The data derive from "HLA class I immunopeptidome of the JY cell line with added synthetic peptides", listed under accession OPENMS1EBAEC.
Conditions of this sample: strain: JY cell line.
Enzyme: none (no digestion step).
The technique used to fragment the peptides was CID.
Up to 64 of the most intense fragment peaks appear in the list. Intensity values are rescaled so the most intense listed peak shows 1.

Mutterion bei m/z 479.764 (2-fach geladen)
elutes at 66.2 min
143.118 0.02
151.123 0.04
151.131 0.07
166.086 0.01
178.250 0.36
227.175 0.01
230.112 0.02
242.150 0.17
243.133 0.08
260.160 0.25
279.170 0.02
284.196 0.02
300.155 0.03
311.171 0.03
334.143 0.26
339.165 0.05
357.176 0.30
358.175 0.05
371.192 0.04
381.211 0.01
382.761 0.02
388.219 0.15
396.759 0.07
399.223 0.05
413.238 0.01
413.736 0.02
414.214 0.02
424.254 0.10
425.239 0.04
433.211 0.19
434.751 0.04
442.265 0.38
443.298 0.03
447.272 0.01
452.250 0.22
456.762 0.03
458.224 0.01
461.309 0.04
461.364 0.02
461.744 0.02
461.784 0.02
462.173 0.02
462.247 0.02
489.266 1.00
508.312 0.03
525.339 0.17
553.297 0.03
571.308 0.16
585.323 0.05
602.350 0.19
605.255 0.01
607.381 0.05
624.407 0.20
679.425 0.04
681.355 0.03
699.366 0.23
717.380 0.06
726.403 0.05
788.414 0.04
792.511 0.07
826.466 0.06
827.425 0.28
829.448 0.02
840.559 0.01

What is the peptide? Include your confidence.
GLADITQQL, 0.99

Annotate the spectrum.
489.266 (y4) | 357.176 (b4) | 827.425 (b8) | 260.160 (y2) | 699.366 (b7) | 452.250 (b5-H2O) | 602.350 (y5) | 242.150 (b3) | 571.308 (b6) | 388.219 (y3) | 243.133 (y2-NH3) | 717.380 (y6) | 585.323 (y5-NH3) | 339.165 (b4-H2O) | 788.414 (y7) | 371.192 (y3-NH3) | 300.155 (internal LAD) | 681.355 (b7-H2O) | 553.297 (b6-H2O) | 230.112 (internal TQ) | 143.118 (a2) | 413.238 (internal LADI) | 458.224 (internal DITQ)

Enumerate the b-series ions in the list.
b3, b4, b6, b7 and b8.

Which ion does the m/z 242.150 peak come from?
Peak m/z 242.150 -> b3: the first 3 residues (GLA), charge 1+.

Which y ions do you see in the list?
y2, y3, y4, y5, y6 and y7.